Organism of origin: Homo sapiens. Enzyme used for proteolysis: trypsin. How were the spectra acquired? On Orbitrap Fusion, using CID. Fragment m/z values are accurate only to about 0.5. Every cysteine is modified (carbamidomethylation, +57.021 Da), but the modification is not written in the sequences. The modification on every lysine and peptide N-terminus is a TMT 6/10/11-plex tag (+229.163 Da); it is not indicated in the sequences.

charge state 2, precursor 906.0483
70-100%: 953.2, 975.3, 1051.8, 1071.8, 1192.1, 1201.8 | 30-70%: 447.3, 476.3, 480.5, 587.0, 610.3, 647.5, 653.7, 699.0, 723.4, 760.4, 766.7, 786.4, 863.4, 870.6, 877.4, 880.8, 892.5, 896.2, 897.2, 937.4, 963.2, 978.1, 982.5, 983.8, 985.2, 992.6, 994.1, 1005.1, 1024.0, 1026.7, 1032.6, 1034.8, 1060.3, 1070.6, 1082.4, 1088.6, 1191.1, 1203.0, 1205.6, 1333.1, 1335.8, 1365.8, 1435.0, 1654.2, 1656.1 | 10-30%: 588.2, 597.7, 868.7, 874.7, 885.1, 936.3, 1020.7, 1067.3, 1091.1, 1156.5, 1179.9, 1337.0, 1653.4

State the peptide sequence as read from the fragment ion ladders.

Precursor (2+) at m/z 906.0483: neutral mass 1810.082 Da.

y series, read from the C-terminus, beginning at water plus a proton (19.018):
y2 447.3: +428.3 = a gap that may be A + K(+229.16) (this step gives no order)
y3 610.3: +163.0 = Y
y4 723.4: +113.1 = L/I
y6 937.4: +214.0 = a gap that may be D + V, or L/I + T (this step gives no order)
y? 1051.8: +114.4 = a gap consistent with N, or G + G
y? 1335.8: +284.0 = a gap that may be F + H, or H + M(+15.99), or Q + R (this step gives no order)
y? 1435.0: +99.2 = V
MH+ - last y ion: 376.1 = F with the terminal +229.16

b ladder from the N-terminus, baseline proton = 1.007:
b2 476.3: +475.3 = a gap that may be D + M, or F + V, or M(+15.99) + V, after taking off the terminal +229.16 (this step gives no order)
b? 647.5: +171.2 = a gap that may be G + N (this step gives no order)
b? 760.4: +112.9 = L/I
b? 874.7: +114.3 = a gap consistent with N, or G + G
b? 1088.6: +213.9 = a gap that may be D + V, or L/I + T (this step gives no order)
b? 1201.8: +113.2 = L/I
Delta mass, final b ion to full peptide (MH+ minus water): 591.3 = residues not identified by this step

From these steps alone: FV[171.2 Da]L[114.3 Da][213.9 Da]LY[428.3 Da]. Mass does not tell L from I, so L stands for either.

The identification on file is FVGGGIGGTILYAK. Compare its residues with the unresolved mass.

Gap 171.2 -> GGG (171.064)
Gap 114.3 -> GG (114.043)
Gap 213.9 -> TI (214.132)
Gap 428.3 -> AK[TMT6plex] (428.295)
The peptide's calculated mass is 1810.076 Da.

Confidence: 99%
Ion assignments:
447.3: y2 +AK
610.3: y3 +Y
723.4: y4 +L
937.4: y6 +TI
1051.8: y8 +GG
1335.8: y12
1435.0: y13 +V
476.3: b2 +FV
647.5: b5 +GGG
760.4: b6 +I
874.7: b8 +GG
1088.6: b10 +TI
1201.8: b11 +L
1203.0: b11 13C
1337.0: y12 13C